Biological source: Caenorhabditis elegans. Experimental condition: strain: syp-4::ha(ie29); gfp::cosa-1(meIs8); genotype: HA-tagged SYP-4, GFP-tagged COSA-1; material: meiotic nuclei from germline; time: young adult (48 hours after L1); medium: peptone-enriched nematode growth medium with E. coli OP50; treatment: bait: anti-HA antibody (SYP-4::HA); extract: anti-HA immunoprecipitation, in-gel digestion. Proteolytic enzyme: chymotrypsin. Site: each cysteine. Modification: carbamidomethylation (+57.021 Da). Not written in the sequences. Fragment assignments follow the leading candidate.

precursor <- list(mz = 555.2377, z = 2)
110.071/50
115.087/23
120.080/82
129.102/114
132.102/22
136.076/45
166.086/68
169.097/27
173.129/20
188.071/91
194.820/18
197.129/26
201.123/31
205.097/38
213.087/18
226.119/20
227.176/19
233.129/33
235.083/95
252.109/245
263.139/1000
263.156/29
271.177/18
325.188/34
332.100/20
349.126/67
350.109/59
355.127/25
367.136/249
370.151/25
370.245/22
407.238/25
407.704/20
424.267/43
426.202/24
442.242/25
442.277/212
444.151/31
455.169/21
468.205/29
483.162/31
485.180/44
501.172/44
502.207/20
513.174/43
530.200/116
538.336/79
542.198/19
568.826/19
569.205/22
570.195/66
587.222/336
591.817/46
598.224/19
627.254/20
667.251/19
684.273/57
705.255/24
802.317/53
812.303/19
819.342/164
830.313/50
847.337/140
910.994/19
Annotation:
- H immonium, 110.071
- F immonium, 120.080
- Y immonium, 136.076
- y1, 166.086
- b2-NH3, 235.083
- b2, 252.109
- y2, 263.139
- b3-H2O, 349.126
- b3-NH3, 350.109
- b3, 367.136
- y3, 426.202
- a4, 502.207
- b4-NH3, 513.174
- b4, 530.200
- b5-H2O, 569.205
- b5-NH3, 570.195
- b5, 587.222
- b6-NH3, 667.251
- b6, 684.273
- a7, 819.342
- b7-NH3, 830.313
- b7, 847.337
Peptide matches: {"NHDYGPYPF": "high"}
Formula: C53H64N12O15; Calculated mass: 1108.4614 Da; Share of listed intensity explained: 67%; Bond coverage: 7 of 8; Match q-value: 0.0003